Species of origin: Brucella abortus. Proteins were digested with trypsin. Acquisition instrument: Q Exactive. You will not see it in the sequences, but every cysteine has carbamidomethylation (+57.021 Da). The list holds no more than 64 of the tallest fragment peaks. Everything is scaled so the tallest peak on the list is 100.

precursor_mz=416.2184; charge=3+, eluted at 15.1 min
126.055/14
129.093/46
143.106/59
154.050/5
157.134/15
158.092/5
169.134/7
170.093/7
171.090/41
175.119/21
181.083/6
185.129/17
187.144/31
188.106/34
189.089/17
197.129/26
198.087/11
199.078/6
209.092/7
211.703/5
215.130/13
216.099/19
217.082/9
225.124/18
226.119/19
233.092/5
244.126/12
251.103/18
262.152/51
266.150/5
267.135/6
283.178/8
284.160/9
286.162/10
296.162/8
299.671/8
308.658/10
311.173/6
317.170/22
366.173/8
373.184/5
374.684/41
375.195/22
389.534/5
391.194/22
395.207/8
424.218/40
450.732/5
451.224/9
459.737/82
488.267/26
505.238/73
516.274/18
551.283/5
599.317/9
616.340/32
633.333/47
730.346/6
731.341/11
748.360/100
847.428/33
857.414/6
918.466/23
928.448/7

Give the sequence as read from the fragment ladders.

The precursor m/z of 416.2184 at charge 3+ translates to a neutral mass of 1245.633 Da.

Start at 19.018 (water plus a proton) and follow the y series from the C-terminus:
y1 175.119: +156.101 = R
y2 262.152: +87.033 = S
y3 391.194: +129.042 = E
y4 505.238: +114.044 = N
y5 633.333: +128.095 = K
y6 748.360: +115.027 = D
y7 847.428: +99.068 = V
y8 918.466: +71.038 = A
Gap between the last y ion and the whole peptide (MH+): 328.17 = a gap (residues unknown)

The steps fix {328.17}AVDKNESR, where a mass stands for residues that they leave open.

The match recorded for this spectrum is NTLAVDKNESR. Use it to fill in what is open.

328.17 Da is NTL, whose residues add up to 328.175.
Its calculated mass is 1245.631 Da, and the precursor gives 1245.633.

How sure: secure, 99%
Labelled peaks:
* 175.12 = y1+
* 262.15 = y2+
* 391.19 = y3+
* 505.24 = y4+
* 633.33 = y5+
* 317.17 = y5++
* 748.36 = y6+
* 374.68 = y6++
* 847.43 = y7+
* 424.22 = y7++
* 918.47 = y8+
* 459.74 = y8++
* 516.27 = y9++
* 216.10 = b2+
* 158.09 = y1-NH3+
* 373.18 = y3-H2O+
* 308.66 = y5-NH3++
* 730.35 = y6-H2O+
* 731.34 = y6-NH3+
* 366.17 = y6-NH3++
* 450.73 = y8-H2O++
* 451.22 = y8-NH3++
* 198.09 = b2-H2O+
* 311.17 = b3-H2O+
* 188.11 = a2+
* 157.13 = LA-CO internal
* 185.13 = LA internal
* 189.09 = ES-CO internal
* 217.08 = ES internal